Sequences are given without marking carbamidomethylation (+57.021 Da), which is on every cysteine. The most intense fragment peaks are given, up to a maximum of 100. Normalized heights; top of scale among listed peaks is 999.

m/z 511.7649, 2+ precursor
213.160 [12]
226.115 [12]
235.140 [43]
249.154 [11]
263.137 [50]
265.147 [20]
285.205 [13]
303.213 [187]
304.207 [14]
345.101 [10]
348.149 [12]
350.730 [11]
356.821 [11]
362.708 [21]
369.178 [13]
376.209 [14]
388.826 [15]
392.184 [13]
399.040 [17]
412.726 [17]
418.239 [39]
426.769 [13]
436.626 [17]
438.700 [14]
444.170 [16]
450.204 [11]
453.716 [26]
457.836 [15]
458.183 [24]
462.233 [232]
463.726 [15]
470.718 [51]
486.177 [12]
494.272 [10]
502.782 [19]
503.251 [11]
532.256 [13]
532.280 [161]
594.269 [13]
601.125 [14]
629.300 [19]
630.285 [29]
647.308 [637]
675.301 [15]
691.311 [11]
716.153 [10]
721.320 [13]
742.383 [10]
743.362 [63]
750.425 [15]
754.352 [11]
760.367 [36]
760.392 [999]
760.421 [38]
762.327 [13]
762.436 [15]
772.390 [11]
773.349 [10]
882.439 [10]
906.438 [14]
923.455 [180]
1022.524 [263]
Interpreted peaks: 235.140 -> a2 | 263.137 -> b2 | 285.205 -> y2-H2O | 303.213 -> y2 | 345.101 -> int. DND | 418.239 -> y3 | 453.716 -> y7-NH3++ | 458.183 -> int. IDND | 462.233 -> y7++ | 503.251 -> precursor-NH3++ | 532.280 -> y4 | 629.300 -> y5-H2O | 630.285 -> y5-NH3 | 647.308 -> y5 | 742.383 -> y6-H2O | 743.362 -> y6-NH3 | 760.392 -> y6 | 923.455 -> y7 | 1022.524 -> precursor
Possible peptides: {"VYIDNDKR": "very high"}
Molecular formula: C44H71N13O15; Monoisotopic mass: 1021.5193 Da; Share of listed intensity explained: 82%; Source protein: Uncharacterized protein (CCNA_01929, A0A0H3C938); Protein positions: 97-104; Species: Caulobacter vibrioides; Order not fixed by the main ion series: K7-R8

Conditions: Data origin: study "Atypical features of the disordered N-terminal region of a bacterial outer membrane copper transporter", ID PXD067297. Origin (species): Caulobacter vibrioides NA1000. Recorded for this sample: strain: NA1000; medium: PYE. Digested with trypsin. Mass spectrometer: timsTOF Pro.